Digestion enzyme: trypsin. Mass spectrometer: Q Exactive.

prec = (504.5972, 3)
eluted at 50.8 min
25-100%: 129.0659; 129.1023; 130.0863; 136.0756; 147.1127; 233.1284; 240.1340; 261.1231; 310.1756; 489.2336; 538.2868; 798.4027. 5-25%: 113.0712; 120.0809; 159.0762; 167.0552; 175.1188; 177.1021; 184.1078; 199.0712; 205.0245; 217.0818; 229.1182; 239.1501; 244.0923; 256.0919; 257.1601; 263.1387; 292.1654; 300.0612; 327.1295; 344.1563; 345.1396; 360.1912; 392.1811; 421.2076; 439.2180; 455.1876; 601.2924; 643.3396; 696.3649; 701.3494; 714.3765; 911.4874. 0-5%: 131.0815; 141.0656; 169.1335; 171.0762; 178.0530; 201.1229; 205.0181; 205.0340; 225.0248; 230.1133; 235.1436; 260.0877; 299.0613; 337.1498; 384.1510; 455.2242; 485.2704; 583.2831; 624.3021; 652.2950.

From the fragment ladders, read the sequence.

Precursor at m/z 504.5972 and 3+, hence neutral mass 1510.770 Da.

From a start of water plus a proton (19.018), the y ions read from the C-terminal end:
y1 147.1127: +128.0949 = K
y2 310.1756: +163.0629 = Y
y3 439.2180: +129.0424 = E
y4 538.2868: +99.0688 = V
y5 701.3494: +163.0626 = Y
y6 798.4027: +97.0533 = P
y7 911.4874: +113.0847 = L/I
Taking the last y ion from MH+ leaves 600.29 = a gap (residues unknown)

With a proton (1.007) as the starting point, the b ladder from the N-terminus reads:
b ion 129.0659: +128.0586 = tentatively Q, or A + G, order unknown
b ion 230.1133: +101.0474 = T
b ion 345.1396: +115.0263 = D
b ion 601.2924: +256.1528 = tentatively K + Q, order unknown
b ion 714.3765: +113.0841 = L/I

Putting the steps together: (128.0586 Da)TD(256.1528 Da)LPYVEYK. This is not a full sequence. Each L may be isoleucine.

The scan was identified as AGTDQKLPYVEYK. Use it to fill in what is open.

AG weighs 128.059, for the gap of 128.0586.
QK weighs 256.154, for the gap of 256.1528.
Calculated mass 1510.767 Da; observed 1510.770 Da.

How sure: 0.99
Ions assigned:
ion	m/z
y1	147.1127
y2	310.1756
y3	439.2180
y4	538.2868
y5	701.3494
y6	798.4027
y7	911.4874
b2	129.0659
b3	230.1133
b4	345.1396
b6	601.2924
b7	714.3765
y1-H2O	129.1023
y1-NH3	130.0863
y2-H2O	292.1654
y3-H2O	421.2076
b4-H2O	327.1295
b5-H2O	455.1876
b6-H2O	583.2831
b7-H2O	696.3649
int(GT-CO)	131.0815
int(GT-H2O)	141.0656
int(GT)	159.0762
int(TD-H2O)	199.0712
int(VE-CO)	201.1229
int(TD)	217.0818
int(VE)	229.1182
int(PY-CO)	233.1284
int(YV-CO)	235.1436
int(DQ)	244.0923
int(QK)	257.1601
int(PY)	261.1231
int(YV)	263.1387
int(PYV)	360.1912
int(YVE)	392.1811
int(DQKL)	485.2704
int(PYVE)	489.2336
int(PYVEY)	652.2950
immonium Y	136.0756